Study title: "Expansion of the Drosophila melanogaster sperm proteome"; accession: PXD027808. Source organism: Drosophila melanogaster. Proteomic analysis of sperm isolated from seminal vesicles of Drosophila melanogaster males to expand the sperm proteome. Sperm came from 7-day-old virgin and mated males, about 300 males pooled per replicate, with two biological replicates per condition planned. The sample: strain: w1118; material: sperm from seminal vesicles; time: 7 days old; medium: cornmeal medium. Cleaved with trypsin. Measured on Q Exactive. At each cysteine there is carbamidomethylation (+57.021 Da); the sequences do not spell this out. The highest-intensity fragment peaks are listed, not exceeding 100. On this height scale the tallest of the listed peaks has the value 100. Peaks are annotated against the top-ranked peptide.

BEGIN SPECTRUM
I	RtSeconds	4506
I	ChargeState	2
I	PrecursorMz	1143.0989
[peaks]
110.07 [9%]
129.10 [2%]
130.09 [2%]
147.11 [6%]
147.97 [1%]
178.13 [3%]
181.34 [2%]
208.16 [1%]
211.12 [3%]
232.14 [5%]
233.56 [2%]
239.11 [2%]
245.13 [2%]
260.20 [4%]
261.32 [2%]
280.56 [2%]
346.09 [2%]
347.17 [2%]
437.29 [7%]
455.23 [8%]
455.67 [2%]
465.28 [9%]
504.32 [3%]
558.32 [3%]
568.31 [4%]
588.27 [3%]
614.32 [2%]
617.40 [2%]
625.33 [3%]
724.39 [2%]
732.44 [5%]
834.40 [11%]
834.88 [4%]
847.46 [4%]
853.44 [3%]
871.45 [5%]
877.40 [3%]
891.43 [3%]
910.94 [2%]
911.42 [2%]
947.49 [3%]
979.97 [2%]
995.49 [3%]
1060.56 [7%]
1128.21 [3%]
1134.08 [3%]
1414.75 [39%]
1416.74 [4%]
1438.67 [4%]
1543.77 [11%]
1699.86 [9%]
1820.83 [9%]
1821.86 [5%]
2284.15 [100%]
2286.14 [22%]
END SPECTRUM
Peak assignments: y2 at 232.14 | y3 at 347.17 | y8 at 834.40 | y9 at 947.49 | y10 at 1060.56 | y14 at 1414.75 | y15 at 1543.77 | y17 at 1699.86 | b10 at 871.45 | b6-H2O at 455.23 | b7-H2O at 568.31 | b8-H2O at 625.33 | b9-H2O at 724.39 | b10-H2O at 853.44 | precursor-H2O 2+ at 1134.08
Ranking:
- IGTSGGIGVEPGTVIISSEAIDGR (confidence 0.90)
Modifications: none | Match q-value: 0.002 | Protein match: Uridine phosphorylase (Dmel\CG3788, Q8T8S2) | Residues: 174-197 | Protein's organism: Drosophila melanogaster
Probably co-isolated: IITHPNFNGNTLDNDIMLIK/2 at m/z 1142.09, with y1 at 147.11 | y2 at 260.20 | b4 at 465.28 | y4 at 504.32 | y5 at 617.40 | y6 at 732.44